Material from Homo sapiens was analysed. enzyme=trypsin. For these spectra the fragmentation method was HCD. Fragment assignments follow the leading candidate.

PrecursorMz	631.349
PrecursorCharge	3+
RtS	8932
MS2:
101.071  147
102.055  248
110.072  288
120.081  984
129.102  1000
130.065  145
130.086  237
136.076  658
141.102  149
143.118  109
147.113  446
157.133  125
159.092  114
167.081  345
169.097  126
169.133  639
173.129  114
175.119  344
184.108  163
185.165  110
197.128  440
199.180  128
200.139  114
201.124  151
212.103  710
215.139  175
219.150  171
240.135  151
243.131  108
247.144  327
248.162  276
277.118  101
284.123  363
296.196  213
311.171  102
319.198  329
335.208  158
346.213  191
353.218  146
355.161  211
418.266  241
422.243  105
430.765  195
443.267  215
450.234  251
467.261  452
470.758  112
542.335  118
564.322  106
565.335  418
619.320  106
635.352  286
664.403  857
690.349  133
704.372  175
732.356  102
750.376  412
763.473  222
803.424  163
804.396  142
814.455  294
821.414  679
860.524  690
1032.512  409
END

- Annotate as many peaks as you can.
  immonium Q: 101.071
immonium F: 120.081
y(1)-H2O: 129.102
y(1)-NH3: 130.086
internal-PA-CO: 141.102
y(1): 147.113
internal-PA: 169.097
internal-PV-CO: 169.133
internal-NP-CO: 184.108
internal-PV: 197.128
y(4)-NH3²⁺: 201.124
internal-NP: 212.103
internal-VF-CO: 219.150
b(2): 240.135
internal-VF: 247.144
y(2): 248.162
internal-PAD: 284.123
internal-PVV: 296.196
internal-NPV: 311.171
y(3): 319.198
b(3)-H2O: 335.208
internal-VVF: 346.213
b(3): 353.218
internal-PADA: 355.161
y(4): 418.266
y(8)²⁺: 430.765
internal-PVVF: 443.267
b(4)-NH3: 450.234
b(4): 467.261
internal-PVVFV: 542.335
y(5): 565.335
b(6): 635.352
y(6): 664.403
b(7): 750.376
y(7): 763.473
b(8)-NH3: 804.396
b(8): 821.414
y(8): 860.524
b(10): 1032.512

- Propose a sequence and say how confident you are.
  (pyro)-QKLNPADAPNPVVFVATK
Confidence: confident, 99%

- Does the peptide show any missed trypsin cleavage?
  Yes, 1; the enzyme did not cut after K2.

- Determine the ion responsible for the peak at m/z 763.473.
  The peak at m/z 763.473 is assigned to y(7), which represents the last 7 residues (VVFVATK), charge 1+.